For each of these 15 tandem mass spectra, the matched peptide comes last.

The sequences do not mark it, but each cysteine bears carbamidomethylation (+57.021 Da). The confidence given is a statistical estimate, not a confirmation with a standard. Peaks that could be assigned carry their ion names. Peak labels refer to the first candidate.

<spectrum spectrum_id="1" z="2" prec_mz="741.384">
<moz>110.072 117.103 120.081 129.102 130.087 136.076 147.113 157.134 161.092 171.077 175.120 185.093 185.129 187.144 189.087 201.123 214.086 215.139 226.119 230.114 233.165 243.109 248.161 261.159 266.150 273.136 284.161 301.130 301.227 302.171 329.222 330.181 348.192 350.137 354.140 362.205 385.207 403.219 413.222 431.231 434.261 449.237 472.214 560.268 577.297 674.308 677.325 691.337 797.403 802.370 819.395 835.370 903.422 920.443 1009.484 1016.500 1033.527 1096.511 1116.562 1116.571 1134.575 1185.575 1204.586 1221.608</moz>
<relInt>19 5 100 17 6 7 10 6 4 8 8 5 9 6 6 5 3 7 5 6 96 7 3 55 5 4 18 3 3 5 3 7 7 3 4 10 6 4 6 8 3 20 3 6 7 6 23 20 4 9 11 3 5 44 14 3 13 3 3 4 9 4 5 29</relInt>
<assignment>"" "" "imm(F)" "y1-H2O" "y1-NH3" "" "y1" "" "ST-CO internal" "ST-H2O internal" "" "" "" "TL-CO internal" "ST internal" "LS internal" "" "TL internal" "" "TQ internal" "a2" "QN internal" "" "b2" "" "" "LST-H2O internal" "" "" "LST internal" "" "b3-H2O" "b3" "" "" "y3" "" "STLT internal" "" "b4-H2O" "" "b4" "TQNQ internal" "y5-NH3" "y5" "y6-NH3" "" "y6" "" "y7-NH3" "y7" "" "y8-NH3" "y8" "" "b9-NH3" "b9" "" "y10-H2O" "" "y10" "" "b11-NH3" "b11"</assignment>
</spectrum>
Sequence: FLSTLTQNQSTNK
Certainty: very high, 99%
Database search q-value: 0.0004

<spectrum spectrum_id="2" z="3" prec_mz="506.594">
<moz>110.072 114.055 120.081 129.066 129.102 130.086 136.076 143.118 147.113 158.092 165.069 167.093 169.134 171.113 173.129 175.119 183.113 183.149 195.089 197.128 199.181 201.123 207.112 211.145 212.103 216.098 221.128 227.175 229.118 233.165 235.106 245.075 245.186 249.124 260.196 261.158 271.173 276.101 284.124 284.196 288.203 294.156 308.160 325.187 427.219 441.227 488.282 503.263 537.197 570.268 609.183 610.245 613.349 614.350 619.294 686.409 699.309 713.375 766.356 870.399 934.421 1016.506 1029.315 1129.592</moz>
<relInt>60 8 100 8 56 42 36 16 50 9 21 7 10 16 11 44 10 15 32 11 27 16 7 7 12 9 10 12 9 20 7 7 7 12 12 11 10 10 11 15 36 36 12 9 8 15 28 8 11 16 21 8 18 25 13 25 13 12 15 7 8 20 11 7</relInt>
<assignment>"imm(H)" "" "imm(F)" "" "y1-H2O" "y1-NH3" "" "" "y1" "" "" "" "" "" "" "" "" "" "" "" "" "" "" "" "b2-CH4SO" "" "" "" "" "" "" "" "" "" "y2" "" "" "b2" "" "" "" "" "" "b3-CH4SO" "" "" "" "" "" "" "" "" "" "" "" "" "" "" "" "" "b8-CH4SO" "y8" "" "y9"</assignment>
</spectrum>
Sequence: M(+15.99)QLLDEDHLFIK
Certainty: high, 90%
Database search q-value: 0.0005

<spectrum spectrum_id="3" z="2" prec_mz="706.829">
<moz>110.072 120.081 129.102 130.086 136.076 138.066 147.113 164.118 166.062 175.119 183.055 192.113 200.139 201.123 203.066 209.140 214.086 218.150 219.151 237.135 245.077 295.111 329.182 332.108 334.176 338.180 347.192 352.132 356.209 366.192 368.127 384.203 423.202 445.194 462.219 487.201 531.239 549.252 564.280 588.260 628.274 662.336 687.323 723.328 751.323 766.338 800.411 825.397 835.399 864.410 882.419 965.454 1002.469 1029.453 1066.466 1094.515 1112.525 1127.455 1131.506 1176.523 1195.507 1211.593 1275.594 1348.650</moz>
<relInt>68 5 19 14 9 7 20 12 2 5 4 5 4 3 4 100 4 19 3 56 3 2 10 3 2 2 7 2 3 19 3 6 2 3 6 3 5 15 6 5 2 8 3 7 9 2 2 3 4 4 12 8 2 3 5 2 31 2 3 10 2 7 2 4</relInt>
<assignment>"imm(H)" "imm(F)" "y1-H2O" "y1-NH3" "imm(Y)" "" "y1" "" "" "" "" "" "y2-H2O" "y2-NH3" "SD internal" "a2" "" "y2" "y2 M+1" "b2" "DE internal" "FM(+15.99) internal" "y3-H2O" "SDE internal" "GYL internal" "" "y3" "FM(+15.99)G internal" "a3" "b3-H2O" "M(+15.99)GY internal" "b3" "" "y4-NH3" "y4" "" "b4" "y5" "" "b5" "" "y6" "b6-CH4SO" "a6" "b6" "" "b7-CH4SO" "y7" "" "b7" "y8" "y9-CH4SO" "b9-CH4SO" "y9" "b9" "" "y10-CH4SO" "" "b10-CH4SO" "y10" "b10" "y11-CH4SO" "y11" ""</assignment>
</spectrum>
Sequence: HVFM(+15.99)GYLSDEAK
Certainty: very high, 99%
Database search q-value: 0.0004

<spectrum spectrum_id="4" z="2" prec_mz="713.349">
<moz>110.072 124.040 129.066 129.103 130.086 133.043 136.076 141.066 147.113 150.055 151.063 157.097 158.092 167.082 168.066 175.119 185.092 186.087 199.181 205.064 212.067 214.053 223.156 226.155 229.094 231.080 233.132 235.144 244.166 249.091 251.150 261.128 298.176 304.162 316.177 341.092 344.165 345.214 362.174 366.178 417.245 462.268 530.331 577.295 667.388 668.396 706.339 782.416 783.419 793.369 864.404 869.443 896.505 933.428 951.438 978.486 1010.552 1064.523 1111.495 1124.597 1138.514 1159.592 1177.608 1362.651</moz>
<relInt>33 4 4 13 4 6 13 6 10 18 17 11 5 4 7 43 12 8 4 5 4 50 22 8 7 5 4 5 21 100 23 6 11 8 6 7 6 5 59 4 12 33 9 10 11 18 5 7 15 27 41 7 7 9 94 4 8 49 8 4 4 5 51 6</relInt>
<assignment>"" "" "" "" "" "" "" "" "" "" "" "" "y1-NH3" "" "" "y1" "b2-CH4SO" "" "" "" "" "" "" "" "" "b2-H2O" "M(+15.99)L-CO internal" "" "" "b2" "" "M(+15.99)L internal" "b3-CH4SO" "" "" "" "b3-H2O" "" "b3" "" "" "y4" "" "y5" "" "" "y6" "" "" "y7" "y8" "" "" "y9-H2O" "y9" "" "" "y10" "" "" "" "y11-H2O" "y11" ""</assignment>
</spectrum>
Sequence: TM(+15.99)LLSASEDSTVR
Certainty: very high, 99%
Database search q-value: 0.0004

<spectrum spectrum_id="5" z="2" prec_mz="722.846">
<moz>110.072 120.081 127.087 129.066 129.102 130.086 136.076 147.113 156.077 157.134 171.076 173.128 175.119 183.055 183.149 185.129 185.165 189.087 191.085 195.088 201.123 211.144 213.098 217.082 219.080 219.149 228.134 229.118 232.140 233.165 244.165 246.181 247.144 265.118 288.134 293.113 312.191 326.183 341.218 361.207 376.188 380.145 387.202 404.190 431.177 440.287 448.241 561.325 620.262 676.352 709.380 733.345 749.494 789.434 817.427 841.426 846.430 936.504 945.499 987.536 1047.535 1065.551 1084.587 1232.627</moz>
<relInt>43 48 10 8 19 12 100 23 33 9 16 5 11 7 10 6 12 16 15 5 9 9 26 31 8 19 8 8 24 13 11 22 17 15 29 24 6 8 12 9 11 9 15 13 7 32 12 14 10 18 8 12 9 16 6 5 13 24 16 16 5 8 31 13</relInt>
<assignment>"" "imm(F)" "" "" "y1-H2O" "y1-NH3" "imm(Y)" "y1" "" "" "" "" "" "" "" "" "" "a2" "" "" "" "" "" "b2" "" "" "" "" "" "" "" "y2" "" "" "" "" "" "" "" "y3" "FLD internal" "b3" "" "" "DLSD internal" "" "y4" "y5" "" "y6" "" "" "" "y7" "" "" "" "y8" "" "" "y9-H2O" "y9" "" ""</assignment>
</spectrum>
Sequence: TDYEFLDLSDVK
Certainty: very high, 99%
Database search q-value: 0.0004

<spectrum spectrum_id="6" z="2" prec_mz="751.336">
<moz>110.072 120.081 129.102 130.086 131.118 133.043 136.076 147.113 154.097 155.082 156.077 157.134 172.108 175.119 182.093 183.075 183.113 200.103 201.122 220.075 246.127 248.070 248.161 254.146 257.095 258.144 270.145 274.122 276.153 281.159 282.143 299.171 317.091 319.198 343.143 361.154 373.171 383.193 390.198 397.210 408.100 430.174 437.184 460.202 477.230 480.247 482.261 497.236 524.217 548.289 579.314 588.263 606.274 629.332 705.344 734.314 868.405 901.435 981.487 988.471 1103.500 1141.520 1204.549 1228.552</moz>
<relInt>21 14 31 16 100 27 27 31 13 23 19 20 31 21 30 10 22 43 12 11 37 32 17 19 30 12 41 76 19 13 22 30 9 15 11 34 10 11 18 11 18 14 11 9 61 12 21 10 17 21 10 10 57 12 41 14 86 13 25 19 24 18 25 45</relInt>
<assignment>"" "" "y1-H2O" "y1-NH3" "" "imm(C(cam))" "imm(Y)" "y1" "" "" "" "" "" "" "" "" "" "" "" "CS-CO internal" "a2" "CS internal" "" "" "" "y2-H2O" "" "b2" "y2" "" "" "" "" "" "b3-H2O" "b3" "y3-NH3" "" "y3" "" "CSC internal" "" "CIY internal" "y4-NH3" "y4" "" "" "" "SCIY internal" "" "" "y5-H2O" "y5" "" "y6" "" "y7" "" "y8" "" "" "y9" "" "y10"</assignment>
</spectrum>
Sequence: LCSCIYVESNEK
Certainty: very high, 99%
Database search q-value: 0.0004

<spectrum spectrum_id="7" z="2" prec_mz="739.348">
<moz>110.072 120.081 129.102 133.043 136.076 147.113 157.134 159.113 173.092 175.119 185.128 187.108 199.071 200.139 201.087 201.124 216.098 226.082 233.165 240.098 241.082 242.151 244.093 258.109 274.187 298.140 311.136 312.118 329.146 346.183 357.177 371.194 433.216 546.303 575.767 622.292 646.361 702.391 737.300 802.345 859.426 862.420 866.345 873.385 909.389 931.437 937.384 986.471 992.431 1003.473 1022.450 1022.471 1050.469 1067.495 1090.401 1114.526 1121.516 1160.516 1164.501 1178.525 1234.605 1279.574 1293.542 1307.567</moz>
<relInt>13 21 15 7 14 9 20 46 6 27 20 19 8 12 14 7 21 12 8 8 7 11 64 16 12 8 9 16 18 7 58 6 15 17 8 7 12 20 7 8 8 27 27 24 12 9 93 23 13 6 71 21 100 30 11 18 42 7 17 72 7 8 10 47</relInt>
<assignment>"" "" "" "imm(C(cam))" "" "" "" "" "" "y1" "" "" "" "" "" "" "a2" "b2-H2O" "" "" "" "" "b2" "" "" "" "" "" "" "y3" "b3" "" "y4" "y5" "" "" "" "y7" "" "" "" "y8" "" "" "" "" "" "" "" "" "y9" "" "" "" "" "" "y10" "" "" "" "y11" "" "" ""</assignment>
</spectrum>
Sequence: NELVCCGVLSGNR
Certainty: very high, 99%
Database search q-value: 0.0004

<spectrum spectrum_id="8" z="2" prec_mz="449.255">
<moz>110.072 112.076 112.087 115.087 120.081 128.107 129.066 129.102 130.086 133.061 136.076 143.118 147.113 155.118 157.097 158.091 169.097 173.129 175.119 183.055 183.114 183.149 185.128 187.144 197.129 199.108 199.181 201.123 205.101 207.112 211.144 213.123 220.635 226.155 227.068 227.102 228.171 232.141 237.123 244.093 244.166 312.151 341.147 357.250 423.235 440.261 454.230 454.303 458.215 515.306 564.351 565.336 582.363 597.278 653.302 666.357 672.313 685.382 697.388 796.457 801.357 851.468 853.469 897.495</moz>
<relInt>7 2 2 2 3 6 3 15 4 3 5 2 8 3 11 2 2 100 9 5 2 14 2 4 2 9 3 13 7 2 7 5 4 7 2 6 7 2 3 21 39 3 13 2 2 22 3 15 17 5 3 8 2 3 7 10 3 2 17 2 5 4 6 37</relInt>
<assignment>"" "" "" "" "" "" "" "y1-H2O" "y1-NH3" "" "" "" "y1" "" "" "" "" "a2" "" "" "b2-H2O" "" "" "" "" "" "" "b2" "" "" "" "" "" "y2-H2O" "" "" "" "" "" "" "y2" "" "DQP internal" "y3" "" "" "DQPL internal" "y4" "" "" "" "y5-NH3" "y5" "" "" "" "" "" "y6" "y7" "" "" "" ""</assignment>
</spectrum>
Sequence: TVDQPLPK
Certainty: very high, 99%
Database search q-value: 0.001

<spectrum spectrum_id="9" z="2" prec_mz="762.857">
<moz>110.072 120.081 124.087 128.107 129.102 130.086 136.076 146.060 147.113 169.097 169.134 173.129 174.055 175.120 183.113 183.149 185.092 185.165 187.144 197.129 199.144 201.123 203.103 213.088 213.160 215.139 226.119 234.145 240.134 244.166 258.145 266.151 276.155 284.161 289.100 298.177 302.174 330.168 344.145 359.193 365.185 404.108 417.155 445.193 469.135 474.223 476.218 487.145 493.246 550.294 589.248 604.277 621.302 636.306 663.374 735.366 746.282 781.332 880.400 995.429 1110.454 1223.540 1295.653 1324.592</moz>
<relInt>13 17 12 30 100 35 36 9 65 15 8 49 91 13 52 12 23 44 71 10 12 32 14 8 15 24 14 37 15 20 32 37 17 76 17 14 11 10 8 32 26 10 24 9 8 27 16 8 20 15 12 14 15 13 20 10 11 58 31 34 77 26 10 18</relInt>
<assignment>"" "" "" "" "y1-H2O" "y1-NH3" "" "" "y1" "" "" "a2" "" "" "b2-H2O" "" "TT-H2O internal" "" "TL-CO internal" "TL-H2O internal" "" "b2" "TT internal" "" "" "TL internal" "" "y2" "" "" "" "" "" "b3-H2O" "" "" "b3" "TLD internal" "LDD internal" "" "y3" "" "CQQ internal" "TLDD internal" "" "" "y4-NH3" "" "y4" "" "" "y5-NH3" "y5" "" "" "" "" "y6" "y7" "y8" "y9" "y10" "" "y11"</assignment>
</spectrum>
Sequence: VTTLDDVCQQMSK
Certainty: very high, 99%
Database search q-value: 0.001

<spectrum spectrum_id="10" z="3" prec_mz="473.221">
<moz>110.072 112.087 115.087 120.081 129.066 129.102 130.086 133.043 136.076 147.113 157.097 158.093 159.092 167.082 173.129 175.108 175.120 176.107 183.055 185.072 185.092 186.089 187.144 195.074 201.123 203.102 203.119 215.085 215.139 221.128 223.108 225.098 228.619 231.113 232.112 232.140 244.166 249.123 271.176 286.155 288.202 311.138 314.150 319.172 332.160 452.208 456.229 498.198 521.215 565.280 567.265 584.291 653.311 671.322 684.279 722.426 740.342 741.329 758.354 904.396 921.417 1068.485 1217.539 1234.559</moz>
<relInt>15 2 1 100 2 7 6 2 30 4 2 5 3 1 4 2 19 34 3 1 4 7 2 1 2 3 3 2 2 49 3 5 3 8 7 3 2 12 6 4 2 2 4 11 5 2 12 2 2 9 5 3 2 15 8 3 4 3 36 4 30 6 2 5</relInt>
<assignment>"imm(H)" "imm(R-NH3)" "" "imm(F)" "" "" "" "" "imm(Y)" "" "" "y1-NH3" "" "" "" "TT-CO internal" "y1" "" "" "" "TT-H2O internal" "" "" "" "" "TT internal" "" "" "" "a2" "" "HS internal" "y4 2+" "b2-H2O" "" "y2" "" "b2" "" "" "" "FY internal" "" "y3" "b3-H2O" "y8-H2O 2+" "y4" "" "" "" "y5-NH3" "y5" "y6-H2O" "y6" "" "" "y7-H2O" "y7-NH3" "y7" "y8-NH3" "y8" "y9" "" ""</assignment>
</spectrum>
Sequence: FTTFYSSQHSGR
Certainty: very high, 99%
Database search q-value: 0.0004

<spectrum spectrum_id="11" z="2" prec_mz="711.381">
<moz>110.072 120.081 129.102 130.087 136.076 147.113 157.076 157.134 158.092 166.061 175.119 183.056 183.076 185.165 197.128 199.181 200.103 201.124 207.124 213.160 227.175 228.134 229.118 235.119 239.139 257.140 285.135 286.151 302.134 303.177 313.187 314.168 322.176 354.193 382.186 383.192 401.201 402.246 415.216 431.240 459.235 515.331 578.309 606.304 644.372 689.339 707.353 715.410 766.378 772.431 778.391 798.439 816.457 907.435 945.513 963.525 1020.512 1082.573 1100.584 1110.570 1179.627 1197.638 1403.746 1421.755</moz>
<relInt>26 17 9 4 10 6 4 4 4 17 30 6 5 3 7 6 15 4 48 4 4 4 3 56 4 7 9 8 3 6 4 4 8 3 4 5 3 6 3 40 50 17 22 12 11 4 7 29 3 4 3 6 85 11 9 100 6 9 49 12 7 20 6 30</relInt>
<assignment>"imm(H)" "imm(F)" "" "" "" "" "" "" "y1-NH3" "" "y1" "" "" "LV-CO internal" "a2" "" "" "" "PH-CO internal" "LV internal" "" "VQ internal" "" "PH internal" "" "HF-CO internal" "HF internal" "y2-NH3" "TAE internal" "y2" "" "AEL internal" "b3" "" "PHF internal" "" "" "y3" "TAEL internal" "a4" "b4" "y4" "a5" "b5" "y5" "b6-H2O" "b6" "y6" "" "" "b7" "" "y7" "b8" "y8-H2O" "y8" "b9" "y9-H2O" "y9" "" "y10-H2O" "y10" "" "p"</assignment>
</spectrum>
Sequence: (-17.03)-QLPHFTAELVQR
Certainty: very high, 99%
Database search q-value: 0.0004

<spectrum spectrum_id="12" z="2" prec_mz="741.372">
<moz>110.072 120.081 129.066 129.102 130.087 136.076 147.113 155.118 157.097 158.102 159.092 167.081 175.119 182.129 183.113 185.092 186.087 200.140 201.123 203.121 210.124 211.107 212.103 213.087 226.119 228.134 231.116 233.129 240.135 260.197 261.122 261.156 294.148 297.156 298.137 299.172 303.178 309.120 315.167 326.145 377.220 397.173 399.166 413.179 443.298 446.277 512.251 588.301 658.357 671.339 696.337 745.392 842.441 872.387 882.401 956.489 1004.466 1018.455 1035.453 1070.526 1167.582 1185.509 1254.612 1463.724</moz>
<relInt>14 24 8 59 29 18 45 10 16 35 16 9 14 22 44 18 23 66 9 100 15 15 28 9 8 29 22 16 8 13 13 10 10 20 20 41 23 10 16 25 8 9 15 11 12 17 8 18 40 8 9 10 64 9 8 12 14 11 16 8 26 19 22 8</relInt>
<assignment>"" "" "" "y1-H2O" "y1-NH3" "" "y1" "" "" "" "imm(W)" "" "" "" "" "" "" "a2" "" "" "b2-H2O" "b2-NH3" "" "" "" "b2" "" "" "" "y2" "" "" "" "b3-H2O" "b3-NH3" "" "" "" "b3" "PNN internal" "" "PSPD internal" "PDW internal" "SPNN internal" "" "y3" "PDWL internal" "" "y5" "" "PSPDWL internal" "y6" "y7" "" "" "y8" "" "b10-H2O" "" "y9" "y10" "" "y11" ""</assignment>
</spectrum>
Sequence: QVSPNNPSPDWLK
Certainty: very high, 99%
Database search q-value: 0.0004

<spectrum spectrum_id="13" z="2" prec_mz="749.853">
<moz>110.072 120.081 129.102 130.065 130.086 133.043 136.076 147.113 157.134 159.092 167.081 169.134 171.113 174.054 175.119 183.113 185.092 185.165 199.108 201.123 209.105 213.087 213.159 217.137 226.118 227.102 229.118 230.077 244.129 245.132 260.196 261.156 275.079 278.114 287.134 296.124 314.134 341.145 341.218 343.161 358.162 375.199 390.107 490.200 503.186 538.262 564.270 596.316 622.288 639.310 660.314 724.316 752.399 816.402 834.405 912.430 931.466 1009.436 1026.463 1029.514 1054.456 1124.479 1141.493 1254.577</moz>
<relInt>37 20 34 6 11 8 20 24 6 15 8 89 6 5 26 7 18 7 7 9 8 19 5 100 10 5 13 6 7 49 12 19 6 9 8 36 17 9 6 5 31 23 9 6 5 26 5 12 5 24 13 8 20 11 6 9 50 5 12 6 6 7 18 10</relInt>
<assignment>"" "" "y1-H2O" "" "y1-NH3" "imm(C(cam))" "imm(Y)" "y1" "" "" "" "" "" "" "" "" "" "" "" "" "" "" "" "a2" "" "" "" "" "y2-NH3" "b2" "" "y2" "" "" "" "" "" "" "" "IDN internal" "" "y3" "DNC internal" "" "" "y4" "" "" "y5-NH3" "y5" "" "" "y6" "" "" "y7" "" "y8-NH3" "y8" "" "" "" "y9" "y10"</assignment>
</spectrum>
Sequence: LMIDNCLTYNNK
Certainty: very high, 99%
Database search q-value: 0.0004

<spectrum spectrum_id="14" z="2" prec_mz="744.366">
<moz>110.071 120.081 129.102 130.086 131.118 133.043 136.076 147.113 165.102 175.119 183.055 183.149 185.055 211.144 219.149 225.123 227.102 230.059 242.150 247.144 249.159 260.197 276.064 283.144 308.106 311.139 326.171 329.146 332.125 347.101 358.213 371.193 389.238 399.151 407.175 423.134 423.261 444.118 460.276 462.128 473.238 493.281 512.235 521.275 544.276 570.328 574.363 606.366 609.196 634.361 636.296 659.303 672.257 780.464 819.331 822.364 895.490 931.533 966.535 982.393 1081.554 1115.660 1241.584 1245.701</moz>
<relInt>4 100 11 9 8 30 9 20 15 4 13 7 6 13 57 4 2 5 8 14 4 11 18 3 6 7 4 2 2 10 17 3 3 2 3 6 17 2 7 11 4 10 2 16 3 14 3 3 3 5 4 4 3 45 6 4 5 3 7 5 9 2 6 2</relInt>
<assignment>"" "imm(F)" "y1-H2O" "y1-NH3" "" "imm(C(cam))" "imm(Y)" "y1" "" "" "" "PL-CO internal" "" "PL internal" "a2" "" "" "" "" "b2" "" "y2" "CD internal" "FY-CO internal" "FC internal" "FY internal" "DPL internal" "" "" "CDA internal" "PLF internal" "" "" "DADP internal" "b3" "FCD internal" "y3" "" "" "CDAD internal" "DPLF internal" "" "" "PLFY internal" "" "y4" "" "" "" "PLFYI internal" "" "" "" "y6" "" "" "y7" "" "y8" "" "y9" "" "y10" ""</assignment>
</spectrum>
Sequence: VFCDADPLFYIK
Certainty: very high, 99%
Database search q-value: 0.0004

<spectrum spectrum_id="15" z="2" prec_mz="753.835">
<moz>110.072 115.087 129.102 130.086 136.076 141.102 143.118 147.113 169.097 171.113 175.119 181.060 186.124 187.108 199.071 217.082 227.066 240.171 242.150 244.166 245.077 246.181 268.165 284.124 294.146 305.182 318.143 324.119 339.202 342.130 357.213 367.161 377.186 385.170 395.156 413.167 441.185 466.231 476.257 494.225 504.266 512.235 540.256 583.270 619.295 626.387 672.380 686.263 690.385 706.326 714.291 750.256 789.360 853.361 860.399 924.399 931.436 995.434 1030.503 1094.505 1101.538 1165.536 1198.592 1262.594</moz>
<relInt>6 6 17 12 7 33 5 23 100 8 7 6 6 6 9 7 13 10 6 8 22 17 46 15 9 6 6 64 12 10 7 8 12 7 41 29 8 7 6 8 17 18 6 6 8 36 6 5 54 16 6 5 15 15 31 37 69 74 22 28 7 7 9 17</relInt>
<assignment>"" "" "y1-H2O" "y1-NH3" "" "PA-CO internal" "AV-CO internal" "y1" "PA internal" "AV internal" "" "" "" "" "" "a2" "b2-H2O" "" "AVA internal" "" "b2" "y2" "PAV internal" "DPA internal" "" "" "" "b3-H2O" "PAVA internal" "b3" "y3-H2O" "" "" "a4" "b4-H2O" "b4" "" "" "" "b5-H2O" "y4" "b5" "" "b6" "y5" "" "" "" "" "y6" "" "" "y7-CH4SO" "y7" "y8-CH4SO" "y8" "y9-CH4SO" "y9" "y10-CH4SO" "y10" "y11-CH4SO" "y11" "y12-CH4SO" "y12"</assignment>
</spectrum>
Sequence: EDPAVAAM(+15.99)SDEEVK
Certainty: very high, 99%
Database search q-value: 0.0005

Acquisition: Organisms in this study: Spodoptera frugiperda and Trichoplusia ni. Proteogenomic resource study building genome assemblies and gene predictions for the insect cell lines Sf21 (Spodoptera frugiperda) and High Five (Trichoplusia ni). Deep proteomes of each cell line were acquired to validate predicted genes; there is no experimental treatment. Enzyme used for proteolysis: trypsin. Fragments with a clear isotope pattern were recalculated as singly charged ions.